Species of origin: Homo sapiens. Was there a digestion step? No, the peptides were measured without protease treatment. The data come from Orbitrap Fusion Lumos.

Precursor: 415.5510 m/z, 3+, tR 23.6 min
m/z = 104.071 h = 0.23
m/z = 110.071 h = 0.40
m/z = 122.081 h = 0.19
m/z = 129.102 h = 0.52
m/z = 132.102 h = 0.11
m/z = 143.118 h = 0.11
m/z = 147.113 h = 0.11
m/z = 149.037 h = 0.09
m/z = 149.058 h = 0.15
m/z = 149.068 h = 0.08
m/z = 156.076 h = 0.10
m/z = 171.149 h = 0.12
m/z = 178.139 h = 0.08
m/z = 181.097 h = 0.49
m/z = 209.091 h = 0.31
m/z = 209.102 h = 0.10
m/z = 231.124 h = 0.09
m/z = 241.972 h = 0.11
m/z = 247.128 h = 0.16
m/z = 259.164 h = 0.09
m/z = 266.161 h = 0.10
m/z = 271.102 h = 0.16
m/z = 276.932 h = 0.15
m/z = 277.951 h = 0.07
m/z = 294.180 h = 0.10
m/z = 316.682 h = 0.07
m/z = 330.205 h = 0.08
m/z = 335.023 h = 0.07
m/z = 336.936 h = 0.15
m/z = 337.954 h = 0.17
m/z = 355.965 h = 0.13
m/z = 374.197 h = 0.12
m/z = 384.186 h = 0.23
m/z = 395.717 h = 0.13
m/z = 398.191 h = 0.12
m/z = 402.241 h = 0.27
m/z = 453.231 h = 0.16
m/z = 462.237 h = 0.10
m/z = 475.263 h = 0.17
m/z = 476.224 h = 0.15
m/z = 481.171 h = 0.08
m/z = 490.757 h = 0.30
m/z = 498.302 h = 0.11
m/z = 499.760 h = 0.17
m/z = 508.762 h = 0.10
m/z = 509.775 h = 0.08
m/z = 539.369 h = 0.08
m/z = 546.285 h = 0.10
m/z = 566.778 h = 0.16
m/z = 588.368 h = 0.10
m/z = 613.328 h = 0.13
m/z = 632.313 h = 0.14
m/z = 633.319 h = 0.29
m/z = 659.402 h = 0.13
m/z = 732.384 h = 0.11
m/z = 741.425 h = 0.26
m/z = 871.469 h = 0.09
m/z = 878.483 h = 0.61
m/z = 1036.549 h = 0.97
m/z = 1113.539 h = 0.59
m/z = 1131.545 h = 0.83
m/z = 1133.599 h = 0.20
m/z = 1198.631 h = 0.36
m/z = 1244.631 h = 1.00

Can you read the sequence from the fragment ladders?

At charge 3+, a precursor m/z of 415.5510 gives a neutral mass of 1243.631 Da.

Beginning at water plus a proton (19.018), read the y ions from the C-terminus:
y1 132.102: +113.084 = L/I
y2 247.128: +115.026 = D
y3 384.186: +137.058 = H
y5 613.328: +229.142 = possibly K + T (order not shown)
y6 741.425: +128.097 = K
y7 878.483: +137.058 = H
y9 1036.549: +158.066 = possibly A + S, or G + T (order not shown)
y10 1133.599: +97.050 = P
The whole peptide (MH+) lies 111.04 above the last y ion, matching a stretch of undetermined residues

Starting from a proton (1.007), the b series reads from the N-terminus:
b2 209.091: +208.084 = possibly A + H (order not shown)
b? 632.313: +423.222 = a stretch of undetermined residues
b? 1113.539: +481.226 = a stretch of undetermined residues
MH+ less water exceeds the last b ion by 113.09, corresponding to L/I

So far the sequence reads <111.04>P<158.066>HK<229.142>HDL, with masses in place of the unread parts. Read L as L or I.

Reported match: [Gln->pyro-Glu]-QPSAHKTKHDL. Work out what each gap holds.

111.04: [Gln->pyro-Glu]-Q, 111.032 by calculation
158.066: SA, 158.069 by calculation
229.142: TK, 229.143 by calculation
Calculated mass 1243.631 Da; observed 1243.631 Da.

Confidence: very high, 99%
Annotation: H immonium at 110.07 | y1 at 132.10 | a2 at 181.10 | b2 at 209.09 | y2 at 247.13 | y3 at 384.19 | y8^2 at 475.26 | b9-H2O^2 at 490.76 | b9^2 at 499.76 | y9-H2O^2 at 509.78 | y5 at 613.33 | b6 at 632.31 | y6 at 741.43 | y7 at 878.48 | y9 at 1036.55 | b10 at 1113.54 | y10 at 1133.60 | parent at 1244.63